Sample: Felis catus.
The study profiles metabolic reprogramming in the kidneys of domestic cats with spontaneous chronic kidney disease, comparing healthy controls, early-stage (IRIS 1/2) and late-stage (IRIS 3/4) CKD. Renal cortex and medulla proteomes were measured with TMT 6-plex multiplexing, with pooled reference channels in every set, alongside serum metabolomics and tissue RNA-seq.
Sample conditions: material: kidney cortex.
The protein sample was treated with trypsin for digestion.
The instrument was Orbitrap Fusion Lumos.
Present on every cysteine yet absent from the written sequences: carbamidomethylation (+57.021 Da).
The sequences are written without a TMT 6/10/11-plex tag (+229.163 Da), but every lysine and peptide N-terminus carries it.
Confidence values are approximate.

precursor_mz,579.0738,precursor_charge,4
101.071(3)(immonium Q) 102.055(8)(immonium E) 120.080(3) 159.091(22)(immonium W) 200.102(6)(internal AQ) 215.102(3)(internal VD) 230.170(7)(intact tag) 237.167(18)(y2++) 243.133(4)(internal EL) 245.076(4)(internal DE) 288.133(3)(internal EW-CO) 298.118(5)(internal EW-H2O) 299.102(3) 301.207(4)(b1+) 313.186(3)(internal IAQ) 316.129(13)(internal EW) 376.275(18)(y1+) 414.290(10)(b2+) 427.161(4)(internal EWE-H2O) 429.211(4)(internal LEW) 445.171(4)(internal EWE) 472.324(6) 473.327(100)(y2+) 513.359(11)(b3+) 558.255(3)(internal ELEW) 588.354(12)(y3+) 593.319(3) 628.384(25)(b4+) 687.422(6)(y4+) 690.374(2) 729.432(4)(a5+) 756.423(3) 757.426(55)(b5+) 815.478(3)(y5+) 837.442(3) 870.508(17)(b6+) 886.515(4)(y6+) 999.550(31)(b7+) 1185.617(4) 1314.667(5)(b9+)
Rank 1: ALVDELEWEIAQVDPK
Estimated confidence: very strong
Next best: none in contention
Modifications: only the fixed ones; Calculated mass: 2312.2670 Da; Share of listed intensity explained: 94%; Backbone bonds with an ion: 14 of 15; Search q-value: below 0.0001